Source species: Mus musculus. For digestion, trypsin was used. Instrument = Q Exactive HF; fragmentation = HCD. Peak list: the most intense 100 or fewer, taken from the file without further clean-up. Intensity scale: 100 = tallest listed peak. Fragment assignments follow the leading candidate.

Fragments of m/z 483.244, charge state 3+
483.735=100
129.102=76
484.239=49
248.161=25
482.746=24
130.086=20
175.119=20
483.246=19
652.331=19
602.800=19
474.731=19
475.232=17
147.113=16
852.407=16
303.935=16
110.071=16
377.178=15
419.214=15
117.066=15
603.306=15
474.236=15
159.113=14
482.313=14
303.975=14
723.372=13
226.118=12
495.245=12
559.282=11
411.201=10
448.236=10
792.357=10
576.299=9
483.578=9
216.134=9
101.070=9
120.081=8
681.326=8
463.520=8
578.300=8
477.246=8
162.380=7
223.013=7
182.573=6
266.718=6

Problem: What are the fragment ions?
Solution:
y1 +K 147.11
y2 +T 248.16
y4 +AE 448.24
y5 +Q 576.30
y6 +F 723.37
y7 +E 852.41
y8++ +H 495.25
y9++ +K 559.28
y10++ +S 602.80
y11++ +V 652.33
y1-H2O 129.10
y1-NH3 130.09
b3-H2O 226.12
b6-H2O 578.30
a2 117.07
a3 216.13
precursor-H2O+++ 477.25
precursor+++ 483.25
Imm-Q 101.07
Imm-H 110.07
Imm-F 120.08
precursor+++ M+1 483.58
y10++ M+1 603.31

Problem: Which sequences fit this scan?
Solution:
1) GSVSKHEFQAETK [high]

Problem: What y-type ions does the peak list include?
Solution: y1, y2, y4, y5, y6, y7, y8, y9, y10 and y11.

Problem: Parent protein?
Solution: Heat shock protein 75 kDa, mitochondrial (Trap1, Q9CQN1), residues 85 to 97.